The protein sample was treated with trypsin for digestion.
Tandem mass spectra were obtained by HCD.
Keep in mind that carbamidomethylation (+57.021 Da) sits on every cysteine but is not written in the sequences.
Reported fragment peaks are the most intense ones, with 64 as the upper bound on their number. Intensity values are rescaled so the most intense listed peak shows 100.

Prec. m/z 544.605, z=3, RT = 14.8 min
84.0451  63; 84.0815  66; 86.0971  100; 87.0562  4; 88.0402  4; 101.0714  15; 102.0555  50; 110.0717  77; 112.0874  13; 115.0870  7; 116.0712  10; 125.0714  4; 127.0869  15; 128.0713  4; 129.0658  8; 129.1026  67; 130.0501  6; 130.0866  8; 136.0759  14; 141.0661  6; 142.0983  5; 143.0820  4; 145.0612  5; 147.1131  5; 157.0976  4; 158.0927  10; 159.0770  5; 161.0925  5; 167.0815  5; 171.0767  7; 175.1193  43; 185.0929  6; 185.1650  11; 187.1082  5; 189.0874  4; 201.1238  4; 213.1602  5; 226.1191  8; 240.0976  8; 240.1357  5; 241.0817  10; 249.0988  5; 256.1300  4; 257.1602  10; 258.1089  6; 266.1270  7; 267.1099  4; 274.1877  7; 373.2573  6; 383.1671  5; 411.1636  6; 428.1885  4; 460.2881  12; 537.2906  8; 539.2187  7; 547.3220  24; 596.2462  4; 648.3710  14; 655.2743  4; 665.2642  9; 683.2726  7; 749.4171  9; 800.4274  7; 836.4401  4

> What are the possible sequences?
GSEHQGSLSTTSSVVR - high, 99%

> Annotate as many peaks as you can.
175.1193: y1, 274.1877: y2, 373.2573: y3, 460.2881: y4, 547.3220: y5, 648.3710: y6, 749.4171: y7, 145.0612: b2, 411.1636: b4, 539.2187: b5, 596.2462: b6, 683.2726: b7, 158.0927: y1-17, 257.1602: y2-17, 665.2642: b7-18, 383.1671: a4, 161.0925: int ST-28, 171.0767: int ST-18, 187.1082: int SV, 189.0874: int ST, 201.1238: int SL, 249.0988: int EH-18, 266.1270: int HQ, 267.1099: int EH, 84.0451: E-18 immonium, 86.0971: L/I immonium, 101.0714: Q immonium, 102.0555: E immonium, 110.0717: H immonium, 112.0874: R-17 immonium

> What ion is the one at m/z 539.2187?
The peak at m/z 539.2187 belongs to b5, i.e. the first 5 residues (GSEHQ), charge 1+.

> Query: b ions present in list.
b2, b4, b5, b6 and b7.

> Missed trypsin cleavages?
No site was missed.

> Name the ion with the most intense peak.
That's L/I immonium at m/z 86.0971, in other words the immonium ion of leucine or isoleucine.